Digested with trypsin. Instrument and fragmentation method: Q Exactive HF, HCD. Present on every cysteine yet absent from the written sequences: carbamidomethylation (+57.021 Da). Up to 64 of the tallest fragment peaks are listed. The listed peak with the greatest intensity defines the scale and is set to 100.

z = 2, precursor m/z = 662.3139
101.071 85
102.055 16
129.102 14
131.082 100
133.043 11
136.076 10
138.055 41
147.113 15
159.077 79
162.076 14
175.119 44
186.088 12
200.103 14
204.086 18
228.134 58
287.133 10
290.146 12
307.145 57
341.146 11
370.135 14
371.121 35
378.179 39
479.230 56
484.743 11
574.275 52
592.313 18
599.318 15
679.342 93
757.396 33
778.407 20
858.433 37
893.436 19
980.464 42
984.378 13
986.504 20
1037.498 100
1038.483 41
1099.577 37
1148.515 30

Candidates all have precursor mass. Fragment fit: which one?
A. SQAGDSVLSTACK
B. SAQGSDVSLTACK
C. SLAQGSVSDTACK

B

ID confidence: 99%
Peak assignments: {"147.113": "y1", "307.145": "y2", "378.179": "y3", "479.230": "y4", "592.313": "y5", "679.342": "y6", "778.407": "y7", "893.436": "y8", "980.464": "y9", "1037.498": "y10", "159.077": "b2", "287.133": "b3", "129.102": "y1-18", "1148.515": "y11-17", "574.275": "y11-18^2+", "131.082": "a2", "186.088": "int QG", "200.103": "int AQ", "101.071": "imm. Q", "133.043": "imm. C(cam)"}